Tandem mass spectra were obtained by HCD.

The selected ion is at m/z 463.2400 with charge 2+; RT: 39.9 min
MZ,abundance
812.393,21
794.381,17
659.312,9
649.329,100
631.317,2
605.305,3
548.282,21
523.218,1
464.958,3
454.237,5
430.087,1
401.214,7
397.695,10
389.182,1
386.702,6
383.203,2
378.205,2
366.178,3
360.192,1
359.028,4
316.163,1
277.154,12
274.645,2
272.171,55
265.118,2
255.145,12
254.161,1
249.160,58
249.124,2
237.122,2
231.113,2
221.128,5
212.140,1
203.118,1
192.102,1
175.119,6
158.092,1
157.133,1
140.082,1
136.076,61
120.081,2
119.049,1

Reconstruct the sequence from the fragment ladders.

The precursor at m/z 463.2400, charge 2+, has a neutral mass of 924.465 Da.

y series (read from the C-terminus; start 19.018, water plus a proton):
y1 175.119: +156.101 = R
y2 272.171: +97.052 = P
y3 401.214: +129.043 = E
y4 548.282: +147.068 = F
y5 649.329: +101.047 = T
y6 812.393: +163.064 = Y
Last y -> MH+ (whole peptide): 113.08 = L/I

Start at 1.007 (a proton) and follow the b series from the N-terminus:
b2 277.154: +276.147 = a mass that would fit L/I + Y
b3 378.205: +101.051 = T

LYTFEPR matches; calculated mass 924.471 Da. Note that the steps do not separate L from I.

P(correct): 90%
Fragment annotation: 649.329 y5; 136.076 imm(Y); 249.160 a2; 272.171 y2; 548.282 y4; 812.393 y6; 794.381 y6-H2O; 255.145 y2-NH3; 277.154 b2; 397.695 y6-H2O²⁺; 401.214 y3; 175.119 y1; 221.128 internal TF-CO; 454.237 precursor-H2O²⁺; 265.118 internal YT; 120.081 imm(F); 631.317 y5-H2O; 274.645 y4²⁺; 378.205 b3; 231.113 internal TF-H2O; 237.122 internal YT-CO; 383.203 y3-H2O; 249.124 internal TF; 158.092 y1-NH3; 316.163 y5-H2O²⁺; 360.192 b3-H2O; 254.161 y2-H2O